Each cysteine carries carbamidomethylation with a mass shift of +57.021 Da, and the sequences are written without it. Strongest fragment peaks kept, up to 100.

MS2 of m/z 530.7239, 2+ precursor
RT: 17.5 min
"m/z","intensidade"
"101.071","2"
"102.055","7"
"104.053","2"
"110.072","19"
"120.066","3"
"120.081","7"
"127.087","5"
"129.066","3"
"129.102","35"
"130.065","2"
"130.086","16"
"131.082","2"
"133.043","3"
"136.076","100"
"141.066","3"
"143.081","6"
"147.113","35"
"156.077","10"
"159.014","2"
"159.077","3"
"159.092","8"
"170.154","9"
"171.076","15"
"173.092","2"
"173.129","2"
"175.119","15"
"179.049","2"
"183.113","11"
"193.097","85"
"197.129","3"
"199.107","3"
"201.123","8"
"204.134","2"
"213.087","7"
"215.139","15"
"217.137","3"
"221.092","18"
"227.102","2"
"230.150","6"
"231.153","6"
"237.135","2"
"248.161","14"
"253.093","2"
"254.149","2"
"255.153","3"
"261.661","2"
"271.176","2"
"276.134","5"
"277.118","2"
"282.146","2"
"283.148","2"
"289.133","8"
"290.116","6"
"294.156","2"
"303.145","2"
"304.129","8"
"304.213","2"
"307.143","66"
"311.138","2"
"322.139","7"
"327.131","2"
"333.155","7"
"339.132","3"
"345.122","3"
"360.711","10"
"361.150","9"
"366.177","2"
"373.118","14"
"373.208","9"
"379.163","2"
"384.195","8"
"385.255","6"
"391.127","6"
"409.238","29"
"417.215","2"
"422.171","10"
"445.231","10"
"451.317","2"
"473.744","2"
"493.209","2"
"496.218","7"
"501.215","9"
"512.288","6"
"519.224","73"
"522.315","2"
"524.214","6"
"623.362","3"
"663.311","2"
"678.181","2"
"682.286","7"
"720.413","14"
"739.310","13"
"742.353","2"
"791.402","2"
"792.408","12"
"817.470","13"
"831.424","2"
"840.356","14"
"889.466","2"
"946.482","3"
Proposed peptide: GYTGYPDCK
Match probability: 99%
Also possible: none
Modified residues: only the fixed ones; Formula: C46H65N11O16S; Explained intensity: 59%; Cleavages seen: 7 of 8; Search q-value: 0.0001; Taxon: Homo sapiens; Measured neutral mass: 1059.433 Da
Peak identities: y1 (147.11), y2 (307.14), y3 (422.17), y4 (519.22), y5 (682.29), y6 (739.31), y7 (840.36), b2 (221.09), b3 (322.14), b4 (379.16), y1-H2O (129.10), y1-NH3 (130.09), y2-H2O (289.13), y2-NH3 (290.12), y4-H2O (501.22), y8-H2O++ (493.21), b3-H2O (304.13), b4-H2O (361.15), b5-H2O (524.21), a2 (193.10), int. TG-CO (131.08), int. TG-H2O (141.07), int. TG (159.08), int. PD (213.09), int. PDC (373.12), immonium C(cam) (133.04), immonium Y (136.08)

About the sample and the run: In terms of species, the sample is from Homo sapiens. The sample: material: brain microvessels; extract: tryptic peptides (FASP). Proteolytic enzyme: trypsin. For these measurements the instrument was Q Exactive HF and fragmentation was done by HCD.